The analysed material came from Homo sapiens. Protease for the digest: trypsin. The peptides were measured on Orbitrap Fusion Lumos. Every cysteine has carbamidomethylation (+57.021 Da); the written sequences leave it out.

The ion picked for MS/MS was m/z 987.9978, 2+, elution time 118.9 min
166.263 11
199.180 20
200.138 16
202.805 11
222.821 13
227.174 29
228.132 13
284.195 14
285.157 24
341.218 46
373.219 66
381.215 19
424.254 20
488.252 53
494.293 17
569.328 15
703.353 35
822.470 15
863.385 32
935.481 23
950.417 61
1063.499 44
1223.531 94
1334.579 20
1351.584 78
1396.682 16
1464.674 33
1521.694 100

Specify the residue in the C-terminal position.
Arginine, symbol R.

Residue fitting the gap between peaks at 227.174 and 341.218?
Gap of 114.044 observed, consistent with residue mass 114.043 for asparagine (N).

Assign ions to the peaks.
373.219,y3
703.353,y6
863.385,y7
950.417,y8
1063.499,y9
1223.531,y10
1351.584,y11
1464.674,y12
1521.694,y13
227.174,b2
341.218,b3
494.293,b5-NH3
199.180,a2
200.138,LN-CO internal
228.132,LN internal
284.195,LGL internal
285.157,NLG internal

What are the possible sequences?
LLNLGLQCLSCGCLPTR
Match probability: 99%

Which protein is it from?
Retinol dehydrogenase 8 (RDH8, Q9NYR8), residues 291 to 307.

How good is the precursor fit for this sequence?
theoretical_mz=987.9997; error=-2.0 ppm.

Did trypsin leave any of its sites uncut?
There are none.

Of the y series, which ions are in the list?
y3, y6, y7, y8, y9, y10, y11, y12 and y13.